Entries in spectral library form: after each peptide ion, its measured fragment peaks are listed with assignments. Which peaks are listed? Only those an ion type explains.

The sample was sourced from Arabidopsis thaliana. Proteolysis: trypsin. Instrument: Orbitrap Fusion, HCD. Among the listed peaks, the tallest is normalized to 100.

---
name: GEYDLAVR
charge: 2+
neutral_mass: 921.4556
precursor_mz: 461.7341
Mz: [84.044, 86.096, 102.055, 136.075, 143.118, 158.092, 159.076, 171.113, 175.119, 187.071, 201.124, 229.117, 251.101, 257.160, 274.187, 279.098, 300.155, 328.197, 345.224, 392.181, 441.284, 458.307, 573.334, 736.397]
RelativeIntensity: [9, 19, 15, 100, 3, 3, 56, 3, 30, 28, 5, 5, 7, 8, 13, 14, 5, 4, 33, 5, 3, 77, 76, 74]
annotation: ["Imm-E-H2O", "Imm-L/I", "Imm-E", "Imm-Y", "int AV-CO", "y1-NH3", "a2", "int AV", "y1", "b2", "int DL-CO", "int DL", "int YD-CO", "y2-NH3", "y2", "int YD", "int DLA", "y3-NH3", "y3", "int YDL", "y4-NH3", "y4", "y5", "y6"]
Certainty: confident, 99%

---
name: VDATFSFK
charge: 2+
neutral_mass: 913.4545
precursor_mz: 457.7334
Mz: [84.081, 120.081, 129.102, 130.086, 147.113, 187.108, 207.113, 215.102, 235.107, 294.182, 381.214, 528.281, 629.332, 700.366, 815.394]
RelativeIntensity: [9, 100, 25, 9, 20, 32, 17, 40, 10, 25, 37, 21, 21, 47, 48]
annotation: ["Imm-K-NH3", "Imm-F", "y1-H2O", "y1-NH3", "y1", "a2", "int FS-CO", "b2", "int FS", "y2", "y3", "y4", "y5", "y6", "y7"]
Certainty: confident, 99%

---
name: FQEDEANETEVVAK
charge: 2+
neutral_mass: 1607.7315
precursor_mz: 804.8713
Mz: [102.055, 120.080, 129.102, 130.086, 147.113, 218.150, 227.067, 240.098, 244.091, 245.076, 248.138, 258.108, 259.108, 276.134, 317.218, 373.138, 388.148, 405.177, 416.288, 474.183, 502.193, 520.203, 545.330, 646.376, 775.416, 889.462, 890.464, 960.501, 1089.532, 1204.579, 1333.611]
RelativeIntensity: [2, 100, 4, 3, 7, 22, 3, 3, 3, 8, 4, 7, 27, 50, 18, 4, 3, 8, 12, 4, 3, 6, 6, 9, 6, 14, 15, 12, 6, 7, 12]
annotation: ["Imm-E", "Imm-F", "y1-H2O", "y1-NH3", "y1", "y2", "int ED-H2O", "int QE-H2O", "int NE", "int ED", "a2", "int QE", "b2-NH3", "b2", "y3", "int QED", "b3-NH3", "b3", "y4", "int NETE", "b4-H2O", "b4", "y5", "y6", "y7", "y8", "y8 13C", "y9", "y10", "y11", "y12"]
Certainty: confident, 99%

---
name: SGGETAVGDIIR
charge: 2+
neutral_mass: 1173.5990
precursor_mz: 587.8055
Mz: [84.044, 86.096, 102.055, 145.061, 175.119, 202.083, 303.130, 331.126, 401.287, 485.201, 573.337, 578.801, 672.406, 743.442, 844.489]
RelativeIntensity: [21, 73, 30, 11, 42, 31, 11, 12, 24, 27, 100, 28, 74, 85, 99]
annotation: ["Imm-E-H2O", "Imm-L/I", "Imm-E", "b2", "y1", "b3", "a4", "b4", "y3", "b6-H2O", "y5", "prec-H2O²⁺", "y6", "y7", "y8"]
Certainty: confident, 99%

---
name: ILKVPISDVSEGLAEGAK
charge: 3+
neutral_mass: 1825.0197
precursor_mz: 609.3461
Mz: [129.102, 147.114, 199.181, 404.212, 454.337, 475.250, 645.359, 678.340, 711.913, 774.397, 861.436, 866.534, 1162.539]
RelativeIntensity: [32, 21, 21, 29, 23, 41, 93, 47, 29, 32, 100, 56, 26]
annotation: ["y1-H2O", "y1", "a2", "y4", "b4", "y5", "y7", "y14-NH3²⁺", "b14²⁺", "y8", "y9", "b8", "y12"]
Certainty: confident, 99%